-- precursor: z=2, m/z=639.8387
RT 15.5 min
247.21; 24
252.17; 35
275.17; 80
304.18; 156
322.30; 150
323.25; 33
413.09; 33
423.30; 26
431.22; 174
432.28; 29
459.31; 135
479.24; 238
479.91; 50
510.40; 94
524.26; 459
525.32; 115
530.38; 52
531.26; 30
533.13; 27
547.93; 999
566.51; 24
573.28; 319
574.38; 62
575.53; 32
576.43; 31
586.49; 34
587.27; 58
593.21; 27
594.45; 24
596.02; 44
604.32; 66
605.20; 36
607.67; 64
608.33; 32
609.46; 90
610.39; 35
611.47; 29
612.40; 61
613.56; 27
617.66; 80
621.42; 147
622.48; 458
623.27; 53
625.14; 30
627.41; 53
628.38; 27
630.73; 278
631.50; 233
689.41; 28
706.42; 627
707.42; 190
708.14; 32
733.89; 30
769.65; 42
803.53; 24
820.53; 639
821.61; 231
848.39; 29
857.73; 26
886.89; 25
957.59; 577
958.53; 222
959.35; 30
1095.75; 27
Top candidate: ALHHNPVTFSR, very high, 99%
Mods: none
Theoretical neutral mass: 1277.6629 Da
Share of listed intensity explained: 65%
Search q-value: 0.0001
Order taken from the database: A1-L2, T8-R11
Peak assignments: 304.18: b_3-H2O, 322.30: b_3, 431.22: a_4, 459.31: b_4, 479.24: y_8²⁺, 510.40: y_4, 547.93: y_9²⁺, 573.28: b_5, 574.38: b_5 isotope, 609.46: y_5, 610.39: y_5 isotope, 630.73: precursor-H2O²⁺, 689.41: y_6-NH3, 706.42: y_6, 707.42: y_6 isotope, 769.65: b_7, 803.53: y_7-NH3, 820.53: y_7, 821.61: y_7 isotope, 957.59: y_8, 958.53: y_8 isotope

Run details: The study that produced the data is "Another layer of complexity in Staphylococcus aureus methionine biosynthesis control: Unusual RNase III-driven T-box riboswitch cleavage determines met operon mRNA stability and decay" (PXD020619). The biological source of the sample is Staphylococcus aureus subsp. aureus str. Newman. Recorded for this sample: strain: Newman; material: cells; medium: chemically defined medium without methionine; treatment: methionine addition after methionine deprivation; dose: 10 mM methionine; time: 240 min after methionine addition; method: Orbitrap Elite, label-free. Enzyme used for proteolysis: trypsin. These are CID spectra. Fragment tolerance: 0.5 m/z.